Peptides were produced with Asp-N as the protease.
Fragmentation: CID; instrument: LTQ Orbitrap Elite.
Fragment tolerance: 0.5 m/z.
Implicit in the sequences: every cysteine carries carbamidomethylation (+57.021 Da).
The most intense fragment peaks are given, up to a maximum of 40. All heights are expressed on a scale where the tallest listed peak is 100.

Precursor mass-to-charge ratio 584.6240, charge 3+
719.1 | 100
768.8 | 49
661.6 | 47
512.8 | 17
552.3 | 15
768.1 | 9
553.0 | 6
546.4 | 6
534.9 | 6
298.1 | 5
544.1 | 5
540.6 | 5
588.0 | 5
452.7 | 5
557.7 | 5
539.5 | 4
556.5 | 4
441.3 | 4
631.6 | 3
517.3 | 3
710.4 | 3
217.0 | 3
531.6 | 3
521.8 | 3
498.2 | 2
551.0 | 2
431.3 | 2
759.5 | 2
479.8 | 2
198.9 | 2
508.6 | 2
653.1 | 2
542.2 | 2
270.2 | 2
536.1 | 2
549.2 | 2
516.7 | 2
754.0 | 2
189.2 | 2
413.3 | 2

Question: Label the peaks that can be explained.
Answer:
452.7 → y7²⁺
552.3 → y9²⁺ +AQ
588.0 → y10²⁺ +A
661.6 → y11²⁺ +F
719.1 → y12²⁺ +D
768.8 → y13²⁺ +V
512.8 → y13³⁺
217.0 → b2 +DT
431.3 → b4 +VD
557.7 → b10²⁺
298.1 → b3-H2O
413.3 → b4-H2O
189.2 → a2

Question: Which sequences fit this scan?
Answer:
1) DTVDFAAQHEHLRRG [almost certain, 99%]

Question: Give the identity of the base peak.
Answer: Ion: y12²⁺. m/z: 719.1. Corresponds to the last 12 residues (DFAAQHEHLRRG), charge 2+.

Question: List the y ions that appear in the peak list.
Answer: y7, y9, y10, y11, y12 and y13.

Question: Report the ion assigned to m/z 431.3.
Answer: That peak, m/z 431.3, is b4: the first 4 residues (DTVD), charge 1+.

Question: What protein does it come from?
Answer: Lysine--tRNA ligase, cytoplasmic (krs1, Q9UUE6), residues 164 to 178.